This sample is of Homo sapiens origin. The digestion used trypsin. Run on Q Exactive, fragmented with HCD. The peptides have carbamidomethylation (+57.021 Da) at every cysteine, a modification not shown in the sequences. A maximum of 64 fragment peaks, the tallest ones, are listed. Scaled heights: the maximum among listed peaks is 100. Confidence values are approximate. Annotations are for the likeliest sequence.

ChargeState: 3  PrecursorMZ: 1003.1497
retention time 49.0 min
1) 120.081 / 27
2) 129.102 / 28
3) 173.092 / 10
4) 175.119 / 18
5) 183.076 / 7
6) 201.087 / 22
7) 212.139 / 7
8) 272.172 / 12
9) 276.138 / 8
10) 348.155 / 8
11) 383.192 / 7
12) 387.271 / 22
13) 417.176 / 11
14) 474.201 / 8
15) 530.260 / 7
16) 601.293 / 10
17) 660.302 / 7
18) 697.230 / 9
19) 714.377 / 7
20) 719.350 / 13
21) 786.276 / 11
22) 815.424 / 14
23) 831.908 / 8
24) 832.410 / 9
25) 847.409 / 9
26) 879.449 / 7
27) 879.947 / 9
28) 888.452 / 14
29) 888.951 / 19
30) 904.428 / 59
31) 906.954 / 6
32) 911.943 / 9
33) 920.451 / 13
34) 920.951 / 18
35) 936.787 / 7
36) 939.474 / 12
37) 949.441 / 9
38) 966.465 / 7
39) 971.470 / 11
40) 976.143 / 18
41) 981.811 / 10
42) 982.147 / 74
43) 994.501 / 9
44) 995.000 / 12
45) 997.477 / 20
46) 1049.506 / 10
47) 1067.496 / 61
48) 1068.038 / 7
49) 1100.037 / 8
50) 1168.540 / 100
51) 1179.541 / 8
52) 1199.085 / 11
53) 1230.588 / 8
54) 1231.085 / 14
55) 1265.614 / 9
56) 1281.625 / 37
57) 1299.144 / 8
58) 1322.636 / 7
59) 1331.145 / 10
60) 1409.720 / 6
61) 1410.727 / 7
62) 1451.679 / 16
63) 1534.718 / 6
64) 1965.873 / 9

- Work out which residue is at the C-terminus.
  Arginine, symbol R.

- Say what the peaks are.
  175.119: y1 +R, 387.271: y3 +VL, 719.350: y6 +CGD, 847.409: y7 +Q, 904.428: y8 +G, 1168.540: y10 +TY, 1281.625: y11 +I, 1409.720: y12 +K, 1230.588: y21^2, 201.087: b2 +EA, 348.155: b3 +F, 966.465: b8, 1265.614: b11 +TPT, 1322.636: b12 +G, 1451.679: b13 +E, 920.451: b16^2 +M(ox)KI, 183.076: b2-18, 417.176: b4-18, 530.260: b5-18, 949.441: b8-17, 1049.506: b9-18, 1534.718: b14-64, 911.943: b16-17^2, 173.092: a2, 981.811: precursor-64^3, 997.477: precursor-17^3, 276.138: internal-M(ox)K, 660.302: internal-PTGEM(ox)K, 120.081: immonium F, 920.951: b16^2 iso1, 1231.085: y21^2 iso1, 1410.727: y12 iso1

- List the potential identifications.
  EAFSLFDRTPTGEM(ox)KITYGQCGDVLR
Confidence in the match: high, 99%
Next best: none

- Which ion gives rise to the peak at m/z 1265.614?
  The identity of the m/z 1265.614 peak is b11: the first 11 residues (EAFSLFDRTPT), charge 1+.

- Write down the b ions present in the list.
  b2, b3, b8, b11, b12, b13 and b16.

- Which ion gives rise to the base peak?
  mz=1168.540; ion=y10; description=the last 10 residues (TYGQCGDVLR), charge 1+